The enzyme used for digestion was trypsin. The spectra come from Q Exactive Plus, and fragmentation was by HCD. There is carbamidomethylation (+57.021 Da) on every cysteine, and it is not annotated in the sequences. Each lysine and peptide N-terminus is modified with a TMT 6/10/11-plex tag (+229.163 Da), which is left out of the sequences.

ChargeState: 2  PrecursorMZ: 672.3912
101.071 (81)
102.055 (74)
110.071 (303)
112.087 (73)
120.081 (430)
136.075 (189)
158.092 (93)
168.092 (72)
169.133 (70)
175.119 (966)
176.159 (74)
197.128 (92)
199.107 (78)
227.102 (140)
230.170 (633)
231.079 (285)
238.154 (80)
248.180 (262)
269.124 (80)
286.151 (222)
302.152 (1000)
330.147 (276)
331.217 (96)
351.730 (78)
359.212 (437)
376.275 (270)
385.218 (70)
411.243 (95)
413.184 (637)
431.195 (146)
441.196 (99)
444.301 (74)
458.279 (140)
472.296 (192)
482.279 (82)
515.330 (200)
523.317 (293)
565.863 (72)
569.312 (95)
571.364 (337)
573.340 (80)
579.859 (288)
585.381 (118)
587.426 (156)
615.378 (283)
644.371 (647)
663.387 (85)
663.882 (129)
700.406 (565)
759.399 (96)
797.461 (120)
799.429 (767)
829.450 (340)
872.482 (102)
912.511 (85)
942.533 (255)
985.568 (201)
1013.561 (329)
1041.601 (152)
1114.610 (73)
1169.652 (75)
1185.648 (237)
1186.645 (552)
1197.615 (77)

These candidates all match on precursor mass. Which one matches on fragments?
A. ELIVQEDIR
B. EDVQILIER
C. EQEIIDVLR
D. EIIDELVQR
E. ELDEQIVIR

EIIDELVQR, labeled D.

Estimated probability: 99%
Assigned peaks: 175.119 -> y1, 644.371 -> y5, 230.170 -> whole tag, 700.406 -> b4, 359.212 -> b1, 829.450 -> b5, 942.533 -> b6, 286.151 -> y2-17, 985.568 -> y8, 515.330 -> y4, 472.296 -> b2, 1041.601 -> b7, 663.882 -> p-17(2+), 585.381 -> b3, 872.482 -> y7, 759.399 -> y6, 331.217 -> a1, 158.092 -> y1-17, 663.387 -> p-18(2+), 101.071 -> imm(Q), 1169.652 -> b8, 102.055 -> imm(E), 444.301 -> a2, 112.087 -> imm(R-17), 385.218 -> y3-17